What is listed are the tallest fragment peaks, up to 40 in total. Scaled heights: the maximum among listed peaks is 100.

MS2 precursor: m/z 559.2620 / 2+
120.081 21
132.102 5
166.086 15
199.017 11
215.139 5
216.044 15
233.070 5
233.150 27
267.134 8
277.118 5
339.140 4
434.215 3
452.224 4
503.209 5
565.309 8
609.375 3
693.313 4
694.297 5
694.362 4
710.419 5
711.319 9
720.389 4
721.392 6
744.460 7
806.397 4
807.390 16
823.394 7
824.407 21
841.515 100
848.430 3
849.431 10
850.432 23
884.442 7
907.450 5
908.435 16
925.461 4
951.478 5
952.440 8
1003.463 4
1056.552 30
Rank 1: NHSIIEEEF - almost certain
Modified residues: none; Calculated monoisotopic mass: 1116.5088 Da; Source protein: Condensin complex subunit 1 (NCAPD2, Q15021); Protein positions: 186-194; Residues whose order the peaks leave open: H2-S3
Ion assignments:
120.081 21 imm. F
132.102 5 unknown
166.086 15 y1
199.017 11 unknown
215.139 5 unknown
216.044 15 unknown
233.070 5 unknown
233.150 27 unknown
267.134 8 unknown
277.118 5 y2-H2O
339.140 4 b3
434.215 3 b4-H2O
452.224 4 b4
503.209 5 unknown
565.309 8 b5
609.375 3 unknown
693.313 4 unknown
694.297 5 unknown
694.362 4 unknown
710.419 5 unknown
711.319 9 unknown
720.389 4 unknown
721.392 6 unknown
744.460 7 unknown
806.397 4 unknown
807.390 16 unknown
823.394 7 b7
824.407 21 unknown
841.515 100 unknown
848.430 3 unknown
849.431 10 unknown
850.432 23 unknown
884.442 7 unknown
907.450 5 unknown
908.435 16 unknown
925.461 4 unknown
951.478 5 unknown
952.440 8 b8
1003.463 4 y8
1056.552 30 unknown

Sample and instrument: The sample derives from Homo sapiens. Sample details: material: primary tumor tissue (colon); clinical group: colorectal adenocarcinoma; extract: HLA class I peptides (W6/32 immunoprecipitation). These peptides were analyzed without prior protease digestion. The measurements were made on Orbitrap Ascend.